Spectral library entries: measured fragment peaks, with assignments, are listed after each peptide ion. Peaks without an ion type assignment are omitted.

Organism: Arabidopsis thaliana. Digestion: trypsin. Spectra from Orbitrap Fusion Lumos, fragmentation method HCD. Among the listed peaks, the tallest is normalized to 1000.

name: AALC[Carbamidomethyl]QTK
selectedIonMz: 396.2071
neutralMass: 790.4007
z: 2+
mz_values: [115.086,129.102,133.042,143.082,147.112,248.161,274.123,289.097,358.206,359.195,376.216,518.236,536.252,649.338,720.373]
intensity_values: [893,464,130,433,259,377,268,309,180,300,147,144,1000,749,137]
assignment: ["a2","y1-H2O","imm. C(cam)","b2","y1","y2","LC[Carbamidomethyl] internal","C[Carbamidomethyl]Q internal","y3-H2O","y3-NH3","y3","y4-H2O","y4","y5","y6"]
Confidence: 99%

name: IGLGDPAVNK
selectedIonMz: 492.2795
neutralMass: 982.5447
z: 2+
mz_values: [129.101,130.086,141.101,143.117,147.112,169.096,171.112,228.134,243.143,244.127,261.155,264.660,268.165,284.123,284.197,286.139,341.144,343.160,360.223,382.208,383.193,407.227,428.251,431.261,456.245,511.283,528.314,553.296,643.340,700.362,813.446,852.455,853.446,870.468]
intensity_values: [73,26,14,171,56,58,337,28,14,23,265,25,66,20,35,71,48,82,106,58,53,22,18,59,44,40,1000,48,92,520,169,15,37,816]
assignment: ["y1-H2O","y1-NH3","PA-CO internal","a2","y1","PA internal","b2","GLG internal","y2-H2O","y2-NH3","y2","y5²⁺","PAV internal","DPA internal","b3","LGD internal","GDPA internal","GLGD internal","y3","PAVN internal","LGDP internal","y8²⁺","a5","y4","b5","y5-NH3","y5","b6","y6","y7","y8","y9-H2O","y9-NH3","y9"]
Confidence: 99%

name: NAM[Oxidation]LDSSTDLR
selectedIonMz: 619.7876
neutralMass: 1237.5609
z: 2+
mz_values: [158.093,175.119,186.087,288.203,333.122,678.341,793.372,906.450,989.488]
intensity_values: [382,356,224,818,451,376,1000,652,246]
assignment: ["a2","y1","b2","y2","b3","y6","y7","y8","y9-CH4SO"]
Confidence: 99%

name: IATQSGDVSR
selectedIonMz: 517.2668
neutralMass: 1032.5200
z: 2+
mz_values: [157.134,173.093,175.120,185.129,212.103,230.115,286.178,361.223,396.227,416.206,416.700,451.728,452.223,508.265,533.275,620.309,731.346,748.366,849.422,902.439,920.456]
intensity_values: [210,51,198,397,104,235,65,194,61,173,86,190,66,94,271,1000,101,250,714,88,422]
assignment: ["a2","AT internal","y1","b2","TQ-H2O internal","TQ internal","b3","y3","b4-H2O","y8-H2O²⁺","y8-NH3²⁺","y9-H2O²⁺","y9-NH3²⁺","prec-H2O²⁺","y5","y6","y7-NH3","y7","y8","y9-H2O","y9"]
Confidence: 99%

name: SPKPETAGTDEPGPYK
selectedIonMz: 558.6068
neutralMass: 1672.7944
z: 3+
mz_values: [129.102,130.086,136.076,147.113,155.082,157.097,185.091,226.155,245.075,281.156,284.126,313.185,320.669,407.227,464.251,473.221,539.282,561.305,622.321,640.330,672.337,690.351,711.365,768.391,805.376,945.439,946.428,963.449]
intensity_values: [259,143,60,291,72,114,136,93,90,138,78,133,86,141,216,88,102,1000,215,301,202,166,118,100,312,146,105,334]
assignment: ["y1-H2O","y1-NH3","imm. Y","y1","PG internal","b3²⁺","b2","PK internal","DE internal","y5²⁺","EPG internal","b3","b6²⁺","y3","y4","y9-H2O²⁺","b5","y5","b6-H2O","b6","y6-H2O","y6","b7","b8","y7","y9-H2O","y9-NH3","y9"]
Confidence: 99%